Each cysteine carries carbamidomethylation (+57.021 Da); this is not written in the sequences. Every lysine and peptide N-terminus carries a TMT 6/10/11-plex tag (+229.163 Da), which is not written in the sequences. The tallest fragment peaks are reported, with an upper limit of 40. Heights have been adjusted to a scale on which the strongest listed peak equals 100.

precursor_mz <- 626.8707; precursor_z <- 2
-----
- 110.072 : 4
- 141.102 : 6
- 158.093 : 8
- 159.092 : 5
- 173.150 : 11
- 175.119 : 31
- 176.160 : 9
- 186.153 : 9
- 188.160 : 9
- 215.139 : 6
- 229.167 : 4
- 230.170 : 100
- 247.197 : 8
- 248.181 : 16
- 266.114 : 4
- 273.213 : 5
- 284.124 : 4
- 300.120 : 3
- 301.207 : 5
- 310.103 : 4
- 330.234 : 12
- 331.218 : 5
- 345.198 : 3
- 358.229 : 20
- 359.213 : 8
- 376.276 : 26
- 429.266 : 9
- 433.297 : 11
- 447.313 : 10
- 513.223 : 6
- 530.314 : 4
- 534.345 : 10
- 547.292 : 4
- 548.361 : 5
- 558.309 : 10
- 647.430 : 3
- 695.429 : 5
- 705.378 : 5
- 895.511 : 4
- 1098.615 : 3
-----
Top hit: QAEFTAK
ID confidence: 99%
Modifications: only the fixed ones
Chemical formula: C51[13C]8H95N11[15N]2O16
Calculated monoisotopic mass: 1251.7229 Da
Error: +3.2 ppm
Cleavages seen: 6 of 6
Neutral mass: 1251.727 Da
Order not fixed by the main ion series: none
Peaks accounted for: y1 at 376.28, y2 at 447.31, y3 at 548.36, y4 at 695.43, y6 at 895.51, b1 at 358.23, b2 at 429.27, b3 at 558.31, b4 at 705.38, a1 at 330.23, a3 at 530.31, intact tag at 230.17

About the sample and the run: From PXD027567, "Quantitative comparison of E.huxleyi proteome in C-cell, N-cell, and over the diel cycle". Organism: Emiliania huxleyi. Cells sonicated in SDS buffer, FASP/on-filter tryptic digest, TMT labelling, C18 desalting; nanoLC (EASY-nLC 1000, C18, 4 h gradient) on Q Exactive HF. Proteolysis was carried out with trypsin. Spectra were acquired by HCD fragmentation; the instrument was Q Exactive HF.